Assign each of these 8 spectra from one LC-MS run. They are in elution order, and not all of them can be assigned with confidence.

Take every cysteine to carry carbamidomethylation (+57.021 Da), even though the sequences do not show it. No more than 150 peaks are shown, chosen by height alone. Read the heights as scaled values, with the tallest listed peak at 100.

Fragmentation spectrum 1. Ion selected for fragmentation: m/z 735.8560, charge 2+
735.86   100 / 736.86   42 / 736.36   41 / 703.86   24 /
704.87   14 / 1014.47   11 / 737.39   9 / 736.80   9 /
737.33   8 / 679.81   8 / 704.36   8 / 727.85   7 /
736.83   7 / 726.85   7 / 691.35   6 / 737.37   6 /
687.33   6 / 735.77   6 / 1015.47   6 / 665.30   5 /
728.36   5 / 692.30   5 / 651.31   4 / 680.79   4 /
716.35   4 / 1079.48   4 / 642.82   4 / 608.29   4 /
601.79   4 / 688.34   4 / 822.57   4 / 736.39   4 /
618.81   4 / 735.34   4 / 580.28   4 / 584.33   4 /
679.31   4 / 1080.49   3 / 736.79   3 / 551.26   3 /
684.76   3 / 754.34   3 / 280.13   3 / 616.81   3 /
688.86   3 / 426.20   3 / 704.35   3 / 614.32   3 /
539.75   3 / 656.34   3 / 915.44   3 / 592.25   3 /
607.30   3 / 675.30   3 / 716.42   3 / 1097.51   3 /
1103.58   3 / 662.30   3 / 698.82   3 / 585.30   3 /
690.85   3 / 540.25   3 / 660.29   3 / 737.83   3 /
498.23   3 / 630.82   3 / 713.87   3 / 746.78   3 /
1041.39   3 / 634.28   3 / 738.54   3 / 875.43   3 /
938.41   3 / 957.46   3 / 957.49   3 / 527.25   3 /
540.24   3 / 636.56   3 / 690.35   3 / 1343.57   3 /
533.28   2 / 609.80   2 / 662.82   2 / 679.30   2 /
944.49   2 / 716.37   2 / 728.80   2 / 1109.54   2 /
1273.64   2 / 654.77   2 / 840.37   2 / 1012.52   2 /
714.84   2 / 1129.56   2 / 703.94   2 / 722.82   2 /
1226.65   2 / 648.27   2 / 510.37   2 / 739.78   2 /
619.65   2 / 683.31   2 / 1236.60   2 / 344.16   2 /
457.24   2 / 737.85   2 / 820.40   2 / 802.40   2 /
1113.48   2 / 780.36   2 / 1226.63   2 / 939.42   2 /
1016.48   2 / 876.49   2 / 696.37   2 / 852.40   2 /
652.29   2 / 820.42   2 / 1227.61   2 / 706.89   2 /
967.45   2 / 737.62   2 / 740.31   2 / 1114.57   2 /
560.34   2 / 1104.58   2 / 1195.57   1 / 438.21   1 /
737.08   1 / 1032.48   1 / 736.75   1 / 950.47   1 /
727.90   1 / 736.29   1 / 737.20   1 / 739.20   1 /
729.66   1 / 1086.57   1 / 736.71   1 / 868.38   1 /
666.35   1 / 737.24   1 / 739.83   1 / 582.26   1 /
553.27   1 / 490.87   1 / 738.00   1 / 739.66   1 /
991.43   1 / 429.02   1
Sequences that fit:
1. PM[+15.9949]VLGHEASGTVEK (confident)
Intensity explained: 40%; Precursor neutral mass: 1469.697 Da; Order taken from the database: T11-V12
Ions assigned: 344.16 [b3] | 426.20 [b8(2+)] | 457.24 [b4] | 498.23 [b10(2+)] | 533.28 [y5] | 539.75 [b11-H2O(2+)] | 540.24 [b11-H2O(2+) M+1] | 651.31 [b6] | 662.82 [b13(2+)] | 687.33 [y13(2+)] | 691.35 [y7] | 703.86 [p-CH4SO(2+)] | 704.36 [p-CH4SO(2+) M+1] | 716.37 [b7-CH4SO] | 726.85 [p-H2O(2+)] | 735.86 [p(2+)] | 736.36 [p(2+) M+1] | 780.36 [b7] | 802.40 [y8-H2O] | 820.40 [y8] | 938.41 [b9] | 939.42 [b9 M+1] | 957.46 [y9] | 1014.47 [y10] | 1015.47 [y10 M+1] | 1016.48 [y10 M+2] | 1109.54 [y11-H2O] | 1195.57 [b12] | 1226.65 [y12]

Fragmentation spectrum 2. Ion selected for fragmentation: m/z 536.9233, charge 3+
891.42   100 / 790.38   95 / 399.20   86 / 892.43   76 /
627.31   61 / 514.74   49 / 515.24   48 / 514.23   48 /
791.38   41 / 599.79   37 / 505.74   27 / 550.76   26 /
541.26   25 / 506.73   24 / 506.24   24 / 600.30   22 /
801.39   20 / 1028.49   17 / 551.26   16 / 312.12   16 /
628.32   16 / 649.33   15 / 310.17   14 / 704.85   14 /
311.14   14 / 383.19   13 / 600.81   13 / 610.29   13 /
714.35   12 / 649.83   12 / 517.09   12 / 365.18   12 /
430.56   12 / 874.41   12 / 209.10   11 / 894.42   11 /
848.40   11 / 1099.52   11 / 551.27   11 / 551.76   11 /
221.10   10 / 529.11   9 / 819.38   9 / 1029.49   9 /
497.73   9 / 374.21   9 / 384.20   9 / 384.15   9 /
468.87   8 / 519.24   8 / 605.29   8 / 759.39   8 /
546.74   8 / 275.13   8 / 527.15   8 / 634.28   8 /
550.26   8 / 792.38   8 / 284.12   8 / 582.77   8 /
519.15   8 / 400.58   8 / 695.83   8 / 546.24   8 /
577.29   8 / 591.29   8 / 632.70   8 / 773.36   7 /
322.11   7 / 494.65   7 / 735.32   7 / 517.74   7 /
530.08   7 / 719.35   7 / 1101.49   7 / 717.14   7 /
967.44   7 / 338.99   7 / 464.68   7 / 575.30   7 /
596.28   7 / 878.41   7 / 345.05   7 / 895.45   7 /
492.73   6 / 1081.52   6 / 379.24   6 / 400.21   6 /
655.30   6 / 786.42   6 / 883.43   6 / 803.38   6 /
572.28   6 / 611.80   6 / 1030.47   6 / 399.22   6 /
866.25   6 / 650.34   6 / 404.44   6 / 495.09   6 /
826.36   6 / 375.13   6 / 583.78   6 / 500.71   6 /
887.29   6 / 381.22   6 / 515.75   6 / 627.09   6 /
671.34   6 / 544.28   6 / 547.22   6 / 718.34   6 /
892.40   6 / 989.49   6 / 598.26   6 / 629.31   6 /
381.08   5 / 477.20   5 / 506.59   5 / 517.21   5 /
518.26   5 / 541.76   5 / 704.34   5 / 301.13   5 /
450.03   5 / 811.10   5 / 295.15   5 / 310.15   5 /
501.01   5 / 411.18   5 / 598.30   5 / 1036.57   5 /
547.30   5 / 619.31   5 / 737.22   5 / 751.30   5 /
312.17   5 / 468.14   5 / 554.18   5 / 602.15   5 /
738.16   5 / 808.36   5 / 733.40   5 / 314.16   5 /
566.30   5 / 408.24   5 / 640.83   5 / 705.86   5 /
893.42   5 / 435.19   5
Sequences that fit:
1. EAE[-18.0106]VVAHTYLDSHR (fairly confident)
2. E[-18.0106]AEVVAHTYLDSHR (doubtful)
Too few site-determining ions to place the modification firmly.
Intensity explained: 54%; Precursor neutral mass: 1607.748 Da; Order taken from the database: E1-A2, H13-R14
Ions assigned (best match): 209.10 [int AH] | 284.12 [a3] | 295.15 [y2-NH3] | 310.15 [int AHT] | 310.17 [int E[-18.0106]VV] | 312.12 [b3] | 312.17 [y2] | 314.16 [y5(2+)] | 383.19 [a4] | 399.20 [y3] | 400.21 [y3 M+1] | 411.18 [b4] | 505.74 [y8-H2O(2+)] | 506.24 [y8-H2O(2+) M+1] | 514.23 [y4] | 514.74 [y8(2+)] | 515.24 [y8(2+) M+1] | 541.26 [y9-H2O(2+)] | 541.76 [y9-H2O(2+) M+1] | 550.26 [y9(2+)] | 591.29 [y10-NH3(2+)] | 599.79 [y10(2+)] | 610.29 [y5-NH3] | 627.31 [y5] | 649.33 [y11(2+)] | 695.83 [y12-H2O(2+)] | 704.85 [y12(2+)] | 718.34 [b7] | 773.36 [y6-NH3] | 790.38 [y6] | 791.38 [y6 M+1] | 801.39 [b8-H2O] | 819.38 [b8] | 874.41 [y7-NH3] | 891.42 [y7] | 892.43 [y7 M+1] | 1028.49 [y8] | 1029.49 [y8 M+1] | 1081.52 [y9-H2O] | 1099.52 [y9]

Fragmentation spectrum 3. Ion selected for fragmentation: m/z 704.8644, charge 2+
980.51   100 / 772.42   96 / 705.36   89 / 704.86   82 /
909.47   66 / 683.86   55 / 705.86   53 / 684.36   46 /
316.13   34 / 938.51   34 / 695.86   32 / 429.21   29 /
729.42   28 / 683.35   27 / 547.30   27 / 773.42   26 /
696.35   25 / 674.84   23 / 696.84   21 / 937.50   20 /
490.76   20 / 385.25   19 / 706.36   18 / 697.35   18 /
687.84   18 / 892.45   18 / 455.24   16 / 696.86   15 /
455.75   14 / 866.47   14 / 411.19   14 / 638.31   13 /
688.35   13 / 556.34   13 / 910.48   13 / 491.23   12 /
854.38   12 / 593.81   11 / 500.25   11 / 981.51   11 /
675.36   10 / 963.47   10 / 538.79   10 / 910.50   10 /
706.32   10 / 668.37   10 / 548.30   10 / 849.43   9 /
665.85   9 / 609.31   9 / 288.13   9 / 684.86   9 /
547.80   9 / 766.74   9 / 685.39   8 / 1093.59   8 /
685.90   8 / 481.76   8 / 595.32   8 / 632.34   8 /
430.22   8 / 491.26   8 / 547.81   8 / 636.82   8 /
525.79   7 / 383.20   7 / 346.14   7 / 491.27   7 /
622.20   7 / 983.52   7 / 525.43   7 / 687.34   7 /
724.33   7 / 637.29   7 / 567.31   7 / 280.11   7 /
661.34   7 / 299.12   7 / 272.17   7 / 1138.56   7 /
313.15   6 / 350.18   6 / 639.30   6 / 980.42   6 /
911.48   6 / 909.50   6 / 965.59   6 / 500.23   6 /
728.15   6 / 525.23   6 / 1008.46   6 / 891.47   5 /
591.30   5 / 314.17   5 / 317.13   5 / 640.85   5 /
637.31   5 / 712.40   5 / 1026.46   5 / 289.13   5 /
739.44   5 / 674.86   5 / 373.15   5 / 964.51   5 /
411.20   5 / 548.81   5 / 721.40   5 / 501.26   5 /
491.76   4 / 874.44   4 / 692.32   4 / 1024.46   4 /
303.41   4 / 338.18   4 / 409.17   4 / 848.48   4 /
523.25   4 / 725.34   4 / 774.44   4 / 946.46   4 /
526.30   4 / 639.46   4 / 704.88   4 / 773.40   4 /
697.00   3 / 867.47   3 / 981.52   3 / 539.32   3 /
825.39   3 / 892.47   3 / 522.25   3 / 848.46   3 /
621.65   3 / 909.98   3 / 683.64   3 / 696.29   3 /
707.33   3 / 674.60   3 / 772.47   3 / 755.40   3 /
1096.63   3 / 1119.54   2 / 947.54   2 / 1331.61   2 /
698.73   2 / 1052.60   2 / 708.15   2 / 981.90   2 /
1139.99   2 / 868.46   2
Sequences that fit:
1. EWIAHSEK[+43.0058]LPR (fairly confident)
Intensity explained: 48%; Precursor neutral mass: 1407.714 Da; Order taken from the database: E1-W2, P10-R11
Ions assigned: 272.17 [y2] | 288.13 [a2] | 316.13 [b2] | 317.13 [b2 M+1] | 385.25 [y3] | 411.20 [b3-H2O] | 429.21 [b3] | 455.24 [y7(2+)] | 481.76 [y8-H2O(2+)] | 490.76 [y8(2+)] | 491.26 [y8(2+) M+1] | 491.76 [y8(2+) M+2] | 500.25 [b4] | 501.26 [int SEK[+43.0058]L] | 538.79 [y9-NH3(2+)] | 539.32 [y4-NH3] | 547.30 [y9(2+)] | 547.80 [y9(2+) M+1] | 548.30 [y9(2+) M+2] | 556.34 [y4] | 609.31 [b10-NH3(2+)] | 637.31 [b5] | 668.37 [y5-NH3] | 685.39 [y5] | 695.86 [p-H2O(2+)] | 696.35 [p-NH3(2+)] | 704.86 [p(2+)] | 705.36 [p(2+) M+1] | 705.86 [p(2+) M+2] | 706.36 [p(2+) M+3] | 724.33 [b6] | 755.40 [y6-NH3] | 772.42 [y6] | 773.42 [y6 M+1] | 891.47 [y7-H2O] | 892.45 [y7-NH3] | 892.47 [y7-H2O M+1] | 909.50 [y7] | 963.47 [y8-NH3] | 980.51 [y8] | 981.52 [y8 M+1] | 1024.46 [b8] | 1093.59 [y9] | 1119.54 [b9-H2O]

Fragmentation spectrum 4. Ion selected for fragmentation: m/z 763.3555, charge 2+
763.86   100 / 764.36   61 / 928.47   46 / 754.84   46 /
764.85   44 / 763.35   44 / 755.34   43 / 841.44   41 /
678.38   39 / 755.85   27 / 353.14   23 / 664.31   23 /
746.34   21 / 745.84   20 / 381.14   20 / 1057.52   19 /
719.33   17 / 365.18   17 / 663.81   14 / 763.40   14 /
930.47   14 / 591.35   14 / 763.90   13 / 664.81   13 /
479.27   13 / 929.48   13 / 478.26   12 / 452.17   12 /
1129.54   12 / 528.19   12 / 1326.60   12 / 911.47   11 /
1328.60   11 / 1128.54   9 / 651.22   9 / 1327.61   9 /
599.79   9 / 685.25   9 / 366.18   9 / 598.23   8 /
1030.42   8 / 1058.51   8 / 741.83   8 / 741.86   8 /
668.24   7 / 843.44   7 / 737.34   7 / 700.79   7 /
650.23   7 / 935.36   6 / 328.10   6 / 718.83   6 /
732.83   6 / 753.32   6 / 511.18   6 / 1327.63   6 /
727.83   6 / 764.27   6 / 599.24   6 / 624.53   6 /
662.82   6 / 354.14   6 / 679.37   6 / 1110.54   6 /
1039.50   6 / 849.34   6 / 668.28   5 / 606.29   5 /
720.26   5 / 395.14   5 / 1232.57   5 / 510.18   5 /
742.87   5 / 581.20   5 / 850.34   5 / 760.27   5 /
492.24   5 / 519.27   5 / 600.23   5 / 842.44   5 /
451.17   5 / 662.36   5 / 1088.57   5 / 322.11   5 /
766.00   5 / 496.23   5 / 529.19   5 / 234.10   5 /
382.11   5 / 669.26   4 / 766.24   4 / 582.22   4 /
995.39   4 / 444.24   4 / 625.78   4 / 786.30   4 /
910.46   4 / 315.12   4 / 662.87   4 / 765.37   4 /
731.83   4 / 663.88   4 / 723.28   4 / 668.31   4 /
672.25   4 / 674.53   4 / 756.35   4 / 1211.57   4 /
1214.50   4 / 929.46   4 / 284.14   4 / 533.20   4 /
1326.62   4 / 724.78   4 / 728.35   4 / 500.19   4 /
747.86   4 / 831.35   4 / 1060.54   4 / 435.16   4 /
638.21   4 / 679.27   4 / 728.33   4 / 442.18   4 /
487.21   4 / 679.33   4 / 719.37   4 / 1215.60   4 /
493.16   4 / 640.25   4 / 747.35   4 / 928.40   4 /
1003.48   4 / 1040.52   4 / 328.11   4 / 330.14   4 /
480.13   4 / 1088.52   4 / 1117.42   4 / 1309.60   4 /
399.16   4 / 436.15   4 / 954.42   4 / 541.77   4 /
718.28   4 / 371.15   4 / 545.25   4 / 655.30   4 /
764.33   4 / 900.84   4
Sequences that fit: no peptide assigned
Precursor neutral mass: 1524.696 Da

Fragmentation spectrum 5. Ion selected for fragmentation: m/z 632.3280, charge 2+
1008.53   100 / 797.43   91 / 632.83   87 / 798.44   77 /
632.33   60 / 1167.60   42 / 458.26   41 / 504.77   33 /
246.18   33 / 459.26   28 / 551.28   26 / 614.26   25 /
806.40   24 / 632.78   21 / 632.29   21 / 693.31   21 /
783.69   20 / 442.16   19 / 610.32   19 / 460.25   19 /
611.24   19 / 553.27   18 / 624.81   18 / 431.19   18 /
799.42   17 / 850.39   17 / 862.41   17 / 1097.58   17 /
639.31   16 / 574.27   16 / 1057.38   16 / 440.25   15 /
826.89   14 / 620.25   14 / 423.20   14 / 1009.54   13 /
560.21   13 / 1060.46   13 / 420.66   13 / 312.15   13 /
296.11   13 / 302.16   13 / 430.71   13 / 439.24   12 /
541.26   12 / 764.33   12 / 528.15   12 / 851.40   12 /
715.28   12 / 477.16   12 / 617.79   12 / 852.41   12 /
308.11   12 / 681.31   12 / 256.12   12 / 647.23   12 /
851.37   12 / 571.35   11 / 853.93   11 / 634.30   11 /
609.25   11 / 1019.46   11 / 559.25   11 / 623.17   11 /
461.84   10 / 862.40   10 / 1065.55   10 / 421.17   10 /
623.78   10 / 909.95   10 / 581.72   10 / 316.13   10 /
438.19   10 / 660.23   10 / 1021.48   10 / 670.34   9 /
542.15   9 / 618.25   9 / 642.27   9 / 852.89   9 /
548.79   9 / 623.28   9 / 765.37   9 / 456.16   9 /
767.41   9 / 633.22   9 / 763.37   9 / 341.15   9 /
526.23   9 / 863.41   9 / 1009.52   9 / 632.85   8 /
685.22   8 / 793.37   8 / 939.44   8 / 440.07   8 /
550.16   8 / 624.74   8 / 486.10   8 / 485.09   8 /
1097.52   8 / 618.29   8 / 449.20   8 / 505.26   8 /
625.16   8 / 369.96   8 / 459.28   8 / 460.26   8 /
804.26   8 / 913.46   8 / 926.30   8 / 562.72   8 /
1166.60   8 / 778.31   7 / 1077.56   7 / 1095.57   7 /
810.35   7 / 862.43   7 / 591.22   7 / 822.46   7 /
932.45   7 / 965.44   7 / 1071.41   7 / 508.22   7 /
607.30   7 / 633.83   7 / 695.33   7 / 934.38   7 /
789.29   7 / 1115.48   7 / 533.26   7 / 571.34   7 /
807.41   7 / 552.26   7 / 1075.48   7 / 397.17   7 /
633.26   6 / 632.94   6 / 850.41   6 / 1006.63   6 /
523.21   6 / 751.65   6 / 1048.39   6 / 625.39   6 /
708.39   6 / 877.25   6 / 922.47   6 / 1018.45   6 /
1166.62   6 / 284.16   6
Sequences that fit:
1. PASPNPELPDVK (confident)
Intensity explained: 33%; Precursor neutral mass: 1262.641 Da; Peptide ends: one end was not made by the enzyme; Order taken from the database: P4-N5, P6-E7, P9-D10, V11-K12
Ions assigned: 246.18 [y2] | 256.12 [b3] | 312.15 [int PDV] | 440.25 [y4-H2O] | 449.20 [b5-H2O] | 458.26 [y4] | 504.77 [y9(2+)] | 505.26 [y9(2+) M+1] | 551.28 [int PNPEL] | 552.26 [int PELPD] | 571.35 [y5] | 632.33 [p(2+)] | 632.83 [p(2+) M+1] | 693.31 [b7] | 797.43 [y7] | 798.44 [y7 M+1] | 806.40 [b8] | 807.41 [b8 M+1] | 1008.53 [y9] | 1077.56 [y10-H2O] | 1095.57 [y10] | 1166.60 [y11]

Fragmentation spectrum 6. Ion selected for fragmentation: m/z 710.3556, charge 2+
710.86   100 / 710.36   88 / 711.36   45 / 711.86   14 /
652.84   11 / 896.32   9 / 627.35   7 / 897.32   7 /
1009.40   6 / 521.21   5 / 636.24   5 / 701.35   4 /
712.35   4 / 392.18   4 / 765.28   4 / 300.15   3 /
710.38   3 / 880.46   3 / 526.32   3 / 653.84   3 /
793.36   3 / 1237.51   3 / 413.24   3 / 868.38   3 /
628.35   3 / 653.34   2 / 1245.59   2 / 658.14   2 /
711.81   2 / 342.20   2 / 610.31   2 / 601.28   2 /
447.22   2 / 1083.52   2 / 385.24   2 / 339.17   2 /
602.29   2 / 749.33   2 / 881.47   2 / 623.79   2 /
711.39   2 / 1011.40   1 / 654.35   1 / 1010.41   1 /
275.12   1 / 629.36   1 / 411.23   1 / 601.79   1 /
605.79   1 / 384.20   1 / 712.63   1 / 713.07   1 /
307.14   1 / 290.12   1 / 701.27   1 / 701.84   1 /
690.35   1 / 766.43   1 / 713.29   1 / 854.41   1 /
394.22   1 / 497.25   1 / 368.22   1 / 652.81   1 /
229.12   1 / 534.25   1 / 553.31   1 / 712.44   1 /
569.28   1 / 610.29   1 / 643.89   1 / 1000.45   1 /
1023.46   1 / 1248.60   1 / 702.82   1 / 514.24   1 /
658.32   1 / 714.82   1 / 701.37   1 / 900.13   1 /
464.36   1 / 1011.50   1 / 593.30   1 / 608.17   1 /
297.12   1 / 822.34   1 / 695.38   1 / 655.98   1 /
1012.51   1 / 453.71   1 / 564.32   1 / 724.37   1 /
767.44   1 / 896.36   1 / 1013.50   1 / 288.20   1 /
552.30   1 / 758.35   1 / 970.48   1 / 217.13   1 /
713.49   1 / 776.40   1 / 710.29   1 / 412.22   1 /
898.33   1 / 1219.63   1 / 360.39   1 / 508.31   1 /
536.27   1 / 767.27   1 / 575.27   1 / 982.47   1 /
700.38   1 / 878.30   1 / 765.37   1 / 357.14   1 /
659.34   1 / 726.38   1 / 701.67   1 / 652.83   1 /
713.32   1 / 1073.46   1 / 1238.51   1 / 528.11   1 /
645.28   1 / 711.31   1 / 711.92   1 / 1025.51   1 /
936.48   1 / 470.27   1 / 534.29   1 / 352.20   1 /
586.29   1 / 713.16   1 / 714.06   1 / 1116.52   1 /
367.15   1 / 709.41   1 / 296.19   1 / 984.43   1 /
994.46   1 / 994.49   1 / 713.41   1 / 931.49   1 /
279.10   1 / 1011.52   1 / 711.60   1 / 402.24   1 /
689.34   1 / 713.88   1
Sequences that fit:
1. DYLMNRPQNLR (confident)
Intensity explained: 59%; Precursor neutral mass: 1418.697 Da; Peptide ends: one end was not made by the enzyme; Order taken from the database: M4-R6, P7-Q8
Ions assigned: 279.10 [b2] | 288.20 [y2] | 392.18 [b3] | 402.24 [y3] | 627.35 [y5] | 628.35 [y5 M+1] | 652.84 [y10(2+)] | 653.34 [y10(2+) M+1] | 653.84 [y10(2+) M+2] | 654.35 [y10(2+) M+3] | 701.35 [p-H2O(2+)] | 701.84 [p-H2O(2+) M+1] | 710.36 [p(2+)] | 710.86 [p(2+) M+1] | 711.36 [p(2+) M+2] | 766.43 [y6-NH3] | 793.36 [b6] | 880.46 [y7-NH3] | 881.47 [y7-NH3 M+1] | 1000.45 [b8-H2O] | 1011.50 [y8-NH3] | 1245.59 [b10]

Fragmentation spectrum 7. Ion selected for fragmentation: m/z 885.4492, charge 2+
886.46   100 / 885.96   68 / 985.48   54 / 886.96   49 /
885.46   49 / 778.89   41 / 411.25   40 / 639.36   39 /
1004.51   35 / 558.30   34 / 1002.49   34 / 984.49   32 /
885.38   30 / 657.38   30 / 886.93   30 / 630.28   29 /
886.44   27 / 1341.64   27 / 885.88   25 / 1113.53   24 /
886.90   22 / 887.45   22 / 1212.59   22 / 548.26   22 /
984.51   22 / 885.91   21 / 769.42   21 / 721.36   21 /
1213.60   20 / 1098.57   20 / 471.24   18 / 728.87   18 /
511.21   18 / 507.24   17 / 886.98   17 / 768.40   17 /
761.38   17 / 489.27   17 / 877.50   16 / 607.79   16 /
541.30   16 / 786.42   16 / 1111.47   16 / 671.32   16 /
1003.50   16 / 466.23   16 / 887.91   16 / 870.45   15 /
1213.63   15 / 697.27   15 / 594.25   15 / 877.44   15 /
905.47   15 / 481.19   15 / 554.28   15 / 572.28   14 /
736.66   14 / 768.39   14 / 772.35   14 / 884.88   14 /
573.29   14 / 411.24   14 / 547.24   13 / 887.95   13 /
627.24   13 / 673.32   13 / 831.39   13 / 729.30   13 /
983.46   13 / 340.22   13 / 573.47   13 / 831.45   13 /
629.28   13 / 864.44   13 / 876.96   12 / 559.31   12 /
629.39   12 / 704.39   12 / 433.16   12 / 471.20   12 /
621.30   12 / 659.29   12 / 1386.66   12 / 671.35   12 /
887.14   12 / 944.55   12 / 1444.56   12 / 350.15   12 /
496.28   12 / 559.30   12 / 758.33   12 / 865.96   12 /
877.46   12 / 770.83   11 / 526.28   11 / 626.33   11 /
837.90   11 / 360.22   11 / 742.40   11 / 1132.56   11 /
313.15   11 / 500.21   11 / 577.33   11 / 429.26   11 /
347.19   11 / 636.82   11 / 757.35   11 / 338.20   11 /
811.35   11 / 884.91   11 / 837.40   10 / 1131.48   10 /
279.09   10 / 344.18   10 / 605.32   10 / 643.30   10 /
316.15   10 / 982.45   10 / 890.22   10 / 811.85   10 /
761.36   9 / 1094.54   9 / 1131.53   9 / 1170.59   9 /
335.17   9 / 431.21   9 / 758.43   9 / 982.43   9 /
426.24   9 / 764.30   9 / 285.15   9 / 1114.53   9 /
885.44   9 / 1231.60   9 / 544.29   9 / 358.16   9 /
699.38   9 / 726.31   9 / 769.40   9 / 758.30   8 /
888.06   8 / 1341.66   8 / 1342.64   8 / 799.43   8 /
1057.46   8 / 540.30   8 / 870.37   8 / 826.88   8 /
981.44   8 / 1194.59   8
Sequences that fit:
1. TITLEVEPSDT[-18.0106]IENVK (doubtful)
2. TITLEVEPS[-18.0106]DTIENVK (doubtful)
3. TITLEVEPSD[-18.0106]TIENVK (doubtful)
Too few site-determining ions to place the modification firmly.
Precursor neutral mass: 1768.884 Da
Ions assigned (best match): 344.18 [int TLE] | 358.16 [int EVE] | 360.22 [y3] | 429.26 [b4] | 471.24 [int LEVE] | 489.27 [y4] | 540.30 [b5-H2O] | 548.26 [y10-H2O(2+)] | 558.30 [b5] | 639.36 [b6-H2O] | 657.38 [b6] | 671.32 [y12(2+)] | 758.43 [a7] | 768.40 [b7-H2O] | 769.40 [b7-H2O M+1] | 786.42 [b7] | 984.49 [y9] | 1113.53 [y10] | 1114.53 [y10 M+1] | 1194.59 [y11-H2O] | 1212.59 [y11] | 1213.60 [y11 M+1] | 1341.64 [y12] | 1342.64 [y12 M+1]

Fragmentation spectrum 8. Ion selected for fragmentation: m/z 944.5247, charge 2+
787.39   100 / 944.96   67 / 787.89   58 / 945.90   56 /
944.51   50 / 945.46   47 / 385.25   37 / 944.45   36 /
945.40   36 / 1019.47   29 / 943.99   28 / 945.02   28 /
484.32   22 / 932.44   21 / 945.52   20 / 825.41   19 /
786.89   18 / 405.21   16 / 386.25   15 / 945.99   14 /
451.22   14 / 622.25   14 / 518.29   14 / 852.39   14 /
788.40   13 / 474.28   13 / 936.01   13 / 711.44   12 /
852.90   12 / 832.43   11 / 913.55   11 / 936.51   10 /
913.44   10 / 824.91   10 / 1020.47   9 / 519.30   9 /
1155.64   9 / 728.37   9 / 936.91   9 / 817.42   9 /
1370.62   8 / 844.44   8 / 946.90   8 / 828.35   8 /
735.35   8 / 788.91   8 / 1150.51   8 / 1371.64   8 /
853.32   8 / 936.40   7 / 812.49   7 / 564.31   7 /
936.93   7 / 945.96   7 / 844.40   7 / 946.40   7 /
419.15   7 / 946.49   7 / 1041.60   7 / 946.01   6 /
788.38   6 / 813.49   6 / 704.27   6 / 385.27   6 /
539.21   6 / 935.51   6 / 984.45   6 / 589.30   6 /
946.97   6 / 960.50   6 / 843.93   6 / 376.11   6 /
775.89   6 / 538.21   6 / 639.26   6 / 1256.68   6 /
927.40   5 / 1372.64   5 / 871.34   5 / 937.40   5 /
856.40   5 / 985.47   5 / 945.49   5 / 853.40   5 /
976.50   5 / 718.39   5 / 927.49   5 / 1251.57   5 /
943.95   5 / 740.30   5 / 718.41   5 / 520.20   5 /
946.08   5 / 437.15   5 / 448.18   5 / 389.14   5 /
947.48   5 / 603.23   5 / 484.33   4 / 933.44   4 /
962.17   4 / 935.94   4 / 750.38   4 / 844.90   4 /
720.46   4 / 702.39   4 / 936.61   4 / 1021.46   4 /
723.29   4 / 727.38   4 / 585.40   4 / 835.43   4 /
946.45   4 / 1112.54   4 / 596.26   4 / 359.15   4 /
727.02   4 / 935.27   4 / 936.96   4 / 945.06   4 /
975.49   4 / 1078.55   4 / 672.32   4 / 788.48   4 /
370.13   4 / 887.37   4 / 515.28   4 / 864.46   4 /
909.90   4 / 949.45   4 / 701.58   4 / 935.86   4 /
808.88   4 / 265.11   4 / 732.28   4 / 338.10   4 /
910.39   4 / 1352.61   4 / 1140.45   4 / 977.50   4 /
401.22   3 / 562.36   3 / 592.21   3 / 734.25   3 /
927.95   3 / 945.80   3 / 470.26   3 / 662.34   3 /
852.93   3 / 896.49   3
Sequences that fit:
1. LLLEYTNQTTQVVPLR (fairly confident)
Intensity explained: 10%; Precursor neutral mass: 1887.035 Da; Peptide ends: one end was not made by the enzyme; Order taken from the database: L1-Y5, Q11-V12, P14-R16
Ions assigned: 385.25 [y3] | 386.25 [y3 M+1] | 484.33 [y4] | 711.44 [y6] | 812.49 [y7] | 813.49 [y7 M+1] | 913.55 [y8] | 935.51 [p-H2O(2+)] | 936.01 [p-NH3(2+)] | 936.51 [p-NH3(2+) M+1] | 975.49 [b8] | 1041.60 [y9] | 1155.64 [y10] | 1256.68 [y11]

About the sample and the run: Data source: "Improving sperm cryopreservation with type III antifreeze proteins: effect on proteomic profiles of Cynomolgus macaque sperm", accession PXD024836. Recorded for this sample: organism: Macaca fascicularis; material: sperm. Digestion was done with trypsin. Measurements were performed with timsTOF Pro as the instrument.